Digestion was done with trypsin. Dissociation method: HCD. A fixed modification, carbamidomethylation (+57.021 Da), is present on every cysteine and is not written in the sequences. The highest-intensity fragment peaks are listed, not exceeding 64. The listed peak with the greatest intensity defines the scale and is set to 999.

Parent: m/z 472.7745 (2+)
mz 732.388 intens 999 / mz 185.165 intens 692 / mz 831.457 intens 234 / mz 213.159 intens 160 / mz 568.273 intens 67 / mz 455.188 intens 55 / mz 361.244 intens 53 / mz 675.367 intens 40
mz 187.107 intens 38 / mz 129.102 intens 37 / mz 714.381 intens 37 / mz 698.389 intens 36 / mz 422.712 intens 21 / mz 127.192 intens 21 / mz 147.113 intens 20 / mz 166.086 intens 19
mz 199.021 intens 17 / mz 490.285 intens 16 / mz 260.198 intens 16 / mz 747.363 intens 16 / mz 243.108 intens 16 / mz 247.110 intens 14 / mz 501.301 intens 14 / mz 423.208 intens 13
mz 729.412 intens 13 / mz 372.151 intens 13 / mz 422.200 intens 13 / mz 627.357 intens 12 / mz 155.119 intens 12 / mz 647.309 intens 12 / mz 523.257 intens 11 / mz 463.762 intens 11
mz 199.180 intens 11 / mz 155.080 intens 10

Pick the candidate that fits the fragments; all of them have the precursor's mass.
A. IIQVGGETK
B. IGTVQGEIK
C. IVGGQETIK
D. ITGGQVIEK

C
Number of matched b and y ions: 2 for A, 3 for B, 8 for C and 2 for D.

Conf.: 99%
Fragment matches: {"y7+": 732.388, "a2+": 185.165, "y8+": 831.457, "b2+": 213.159, "y3+": 361.244, "y6+": 675.367, "y1-H2O+": 129.102, "y7-H2O+": 714.381, "y1+": 147.113, "y4+": 490.285, "y2+": 260.198, "int. GGQ": 243.108, "int. GGQE": 372.151}